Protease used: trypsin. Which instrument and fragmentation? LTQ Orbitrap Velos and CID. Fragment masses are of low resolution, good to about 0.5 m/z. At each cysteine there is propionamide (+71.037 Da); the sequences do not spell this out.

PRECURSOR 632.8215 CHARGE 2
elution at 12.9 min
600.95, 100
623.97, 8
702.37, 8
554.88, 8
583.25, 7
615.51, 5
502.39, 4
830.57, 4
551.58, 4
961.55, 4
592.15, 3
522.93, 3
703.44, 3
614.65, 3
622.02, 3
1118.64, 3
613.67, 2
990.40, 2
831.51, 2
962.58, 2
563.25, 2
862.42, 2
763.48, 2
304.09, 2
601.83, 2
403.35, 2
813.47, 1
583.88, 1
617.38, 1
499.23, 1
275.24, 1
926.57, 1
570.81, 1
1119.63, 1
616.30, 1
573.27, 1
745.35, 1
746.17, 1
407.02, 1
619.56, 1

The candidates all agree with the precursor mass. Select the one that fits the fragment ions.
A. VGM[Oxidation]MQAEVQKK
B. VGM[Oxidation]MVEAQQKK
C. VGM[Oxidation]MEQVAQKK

The peptide is VGM[Oxidation]MQAEVQKK (A). b and y ions matched: 14 for A, 10 for B and 11 for C.

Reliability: 0.98
Peak identities: 502.39 = y4, 554.88 = y9++, 583.25 = y10++, 623.97 = precursor-H2O++, 702.37 = y6, 703.44 = y6 iso1, 830.57 = y7, 831.51 = y7 iso1, 961.55 = y8, 962.58 = y8 iso1, 990.40 = b9, 1118.64 = b10, 1119.63 = b10 iso1